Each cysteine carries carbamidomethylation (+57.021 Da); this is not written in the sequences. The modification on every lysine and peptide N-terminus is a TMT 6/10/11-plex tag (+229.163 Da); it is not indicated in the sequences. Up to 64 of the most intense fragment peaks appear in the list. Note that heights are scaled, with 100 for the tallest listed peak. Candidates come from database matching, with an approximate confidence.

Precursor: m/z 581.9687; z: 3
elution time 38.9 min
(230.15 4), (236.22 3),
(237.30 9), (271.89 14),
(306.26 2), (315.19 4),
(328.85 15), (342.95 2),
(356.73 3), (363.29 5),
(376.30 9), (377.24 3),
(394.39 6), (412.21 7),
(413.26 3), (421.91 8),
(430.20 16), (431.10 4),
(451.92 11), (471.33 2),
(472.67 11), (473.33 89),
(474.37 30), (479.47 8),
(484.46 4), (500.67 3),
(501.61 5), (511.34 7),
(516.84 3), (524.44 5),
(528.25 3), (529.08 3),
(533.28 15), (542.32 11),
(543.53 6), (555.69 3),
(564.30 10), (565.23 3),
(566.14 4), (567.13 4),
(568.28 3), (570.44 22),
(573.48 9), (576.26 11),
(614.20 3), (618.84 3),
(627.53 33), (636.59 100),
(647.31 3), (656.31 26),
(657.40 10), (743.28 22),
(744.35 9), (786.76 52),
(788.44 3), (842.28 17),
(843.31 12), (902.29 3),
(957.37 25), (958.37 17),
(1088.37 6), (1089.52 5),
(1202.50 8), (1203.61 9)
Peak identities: 376.30 (y1 +K), 473.33 (y2 +P), 237.30 (y2²⁺), 542.32 (y3 +S[-18.0106]), 271.89 (y3²⁺), 656.31 (y4 +N), 328.85 (y4²⁺), 902.29 (y6 +DM), 451.92 (y6²⁺), 430.20 (b2 +AE), 614.20 (b4 +PS), 743.28 (b5 +E), 842.28 (b6 +V), 957.37 (b7 +D), 479.47 (b7²⁺), 1088.37 (b8 +M), 1202.50 (b9 +N), 636.59 (b10²⁺ +S[-18.0106]), 412.21 (b2-H2O), 627.53 (b10-H2O²⁺), 576.26 (prec-H2O³⁺), 377.24 (y1 M+1), 431.10 (b2 M+1), 474.37 (y2 M+1), 657.40 (y4 M+1), 744.35 (b5 M+1), 958.37 (b7 M+1), 1089.52 (b8 M+1)
Suggested sequence: AEPSEVDMNS[-18.0106]PK
P(correct): 90%
Could also be: none found
Modified residues: dehydration on S10; Formula: C69[13C]8H124N16[15N]2O25S; Theoretical neutral mass: 1742.8915 Da; Intensity explained: 68%; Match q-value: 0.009; Taxon: Homo sapiens; Residues the ladder does not order: A1-E2, P3-S4

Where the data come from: The analysed material came from Homo sapiens. Sample conditions: strain: HEK293T; material: cells; extract: phosphopeptide enrichment (Fe-NTA); fraction: 3. Digestion protease: trypsin. Note that the data were acquired on Orbitrap Fusion Lumos with CID fragmentation. Low-resolution MS/MS; allow 0.5 m/z on fragment masses.